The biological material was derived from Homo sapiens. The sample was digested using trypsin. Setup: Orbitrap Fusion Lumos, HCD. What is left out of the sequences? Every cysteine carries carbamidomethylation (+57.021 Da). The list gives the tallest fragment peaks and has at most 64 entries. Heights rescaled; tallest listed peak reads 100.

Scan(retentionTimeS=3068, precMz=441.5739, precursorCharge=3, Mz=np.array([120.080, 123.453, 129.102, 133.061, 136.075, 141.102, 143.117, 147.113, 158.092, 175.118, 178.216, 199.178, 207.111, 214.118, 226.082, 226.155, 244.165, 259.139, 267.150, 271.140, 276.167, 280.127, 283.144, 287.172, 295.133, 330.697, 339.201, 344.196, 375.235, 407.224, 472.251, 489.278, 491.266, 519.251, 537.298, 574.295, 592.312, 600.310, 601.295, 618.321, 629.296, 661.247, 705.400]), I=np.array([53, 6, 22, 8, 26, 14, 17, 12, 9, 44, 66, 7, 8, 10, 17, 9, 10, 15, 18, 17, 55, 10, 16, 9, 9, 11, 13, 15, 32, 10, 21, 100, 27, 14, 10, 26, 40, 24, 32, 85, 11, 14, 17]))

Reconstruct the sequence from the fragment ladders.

Precursor at m/z 441.5739 and 3+, hence neutral mass 1321.700 Da.

y series, C-terminal end first, starting from the mass of water plus a proton (19.018):
y1 175.118: +156.100 = R
y2 276.167: +101.049 = T
y3 375.235: +99.068 = V
y4 489.278: +114.043 = N
y5 618.321: +129.043 = E
From the final y ion to the full peptide (MH+): 704.39 = an open gap

b ions, from the N-terminus, starting at a proton (1.007):
b? 344.196: +343.189 = an open gap
b? 491.266: +147.070 = F
b? 592.312: +101.046 = T
b? 705.400: +113.088 = L/I

These steps get as far as [343.189]FTLENVTR, leaving the gaps open. L stands for leucine or isoleucine, which have the same mass.

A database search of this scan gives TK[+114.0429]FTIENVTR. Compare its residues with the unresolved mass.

TK[+114.0429] accounts for the 343.189 gap (calc. 343.186).
The peptide's calculated mass is 1321.699 Da.

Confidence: 99%
Peak identities: y4 (489.278), y5 (618.321), y2 (276.167), imm. F (120.080), y1 (175.118), b4 (592.312), y5-NH3 (601.295), y3 (375.235), b3 (491.266), b4-H2O (574.295), y5-H2O (600.310), y4-NH3 (472.251), b5 (705.400), y2-NH3 (259.139), b2 (344.196), internal NV (214.118), y1-NH3 (158.092)